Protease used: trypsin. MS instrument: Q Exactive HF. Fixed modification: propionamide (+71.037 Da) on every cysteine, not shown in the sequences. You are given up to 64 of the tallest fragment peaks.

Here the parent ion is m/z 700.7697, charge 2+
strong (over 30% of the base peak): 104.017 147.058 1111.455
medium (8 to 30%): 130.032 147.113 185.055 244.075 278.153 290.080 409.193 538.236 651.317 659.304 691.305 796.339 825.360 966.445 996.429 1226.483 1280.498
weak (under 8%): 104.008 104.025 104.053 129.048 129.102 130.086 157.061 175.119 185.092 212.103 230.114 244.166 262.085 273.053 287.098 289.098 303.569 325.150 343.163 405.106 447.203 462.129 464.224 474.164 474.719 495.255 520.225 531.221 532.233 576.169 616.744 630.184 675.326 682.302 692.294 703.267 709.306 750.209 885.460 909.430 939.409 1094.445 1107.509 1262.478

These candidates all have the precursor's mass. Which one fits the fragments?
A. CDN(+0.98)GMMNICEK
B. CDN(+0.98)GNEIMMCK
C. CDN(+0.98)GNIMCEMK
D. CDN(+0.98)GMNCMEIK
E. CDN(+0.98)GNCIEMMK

Selected: E, CDN(+0.98)GNCIEMMK.

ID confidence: high
Peaks accounted for: immonium M = 104.05, y1-18 = 129.10, y1-17 = 130.09, a1 = 147.06, y1 = 147.11, a2 = 262.09, y2 = 278.15, internal N(+0.98)GN = 287.10, internal NC = 289.10, b2 = 290.08, b3 = 405.11, y3 = 409.19, b4 = 462.13, y4-18 = 520.23, internal NCIE = 531.22, y4 = 538.24, b5 = 576.17, y5 = 651.32, b6 = 750.21, y6 = 825.36, y7 = 939.41, y8 = 996.43, y9 = 1111.46, y10 = 1226.48